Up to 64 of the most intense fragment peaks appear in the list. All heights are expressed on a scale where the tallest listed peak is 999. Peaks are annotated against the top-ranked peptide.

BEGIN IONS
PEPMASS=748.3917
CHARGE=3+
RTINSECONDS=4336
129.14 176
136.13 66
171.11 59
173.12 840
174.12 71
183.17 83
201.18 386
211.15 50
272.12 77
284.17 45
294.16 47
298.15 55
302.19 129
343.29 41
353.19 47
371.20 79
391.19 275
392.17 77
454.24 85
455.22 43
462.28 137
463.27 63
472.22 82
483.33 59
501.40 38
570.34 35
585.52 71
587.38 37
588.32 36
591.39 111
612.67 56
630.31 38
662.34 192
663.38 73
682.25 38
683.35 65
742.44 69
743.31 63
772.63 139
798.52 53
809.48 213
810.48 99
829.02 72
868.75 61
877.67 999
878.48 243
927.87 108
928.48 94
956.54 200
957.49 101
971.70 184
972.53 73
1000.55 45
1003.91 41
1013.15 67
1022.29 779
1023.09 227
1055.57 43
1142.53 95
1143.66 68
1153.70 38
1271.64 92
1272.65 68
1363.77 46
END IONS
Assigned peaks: y(2) +FK at 294.16; y(3) +P at 391.19; y(4) +A at 462.28; y(5) +E at 591.39; y(6) +A at 662.34; y(7) +F at 809.48; y(8) +F at 956.54; y(9) +V at 1055.57; y(10) +S at 1142.53; y(11) +E at 1271.64; y(14)++ +SGK at 772.63; y(15)++ +L at 829.02; y(16)++ +P at 877.67; y(17)++ +T at 927.87; y(18)++ +S at 971.70; y(19)++ +T at 1022.29; b(2) +SI at 201.18; b(3) +T at 302.19; b(6) +STP at 587.38; y(1)-H2O at 129.14; y(19)-H2O++ at 1013.15; b(2)-H2O at 183.17; b(3)-H2O at 284.17; b(4)-H2O at 371.20; b(5)-H2O at 472.22; a(2) at 173.12; precursor-H2O+++ at 742.44; y(3) 13C at 392.17; y(6) 13C at 663.38; y(7) 13C at 810.48; y(8) 13C at 957.49; y(10) 13C at 1143.66; y(11) 13C at 1272.65
Plausible peptides:
1. SITSTPLSGKESVFFAEAPFK - very strong
PTMs: none; Formula: C104H159N23O32; Explained intensity: 75%; Protein: Ankycorbin (Rai14, Q9EP71); Position in protein: 293-313; Species: Mus musculus

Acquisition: Sample: Mus musculus. Sample details: strain: TX1072 female embryonic stem cell line or derived clone; material: embryonic stem cell nuclear extract; extract: anti-FLAG immunoprecipitation, on-bead digest. For digestion, trypsin was used. Mass spectrometer: Orbitrap Fusion. Fragmentation method: HCD. The fragment scans are low resolution (about ±0.5 m/z).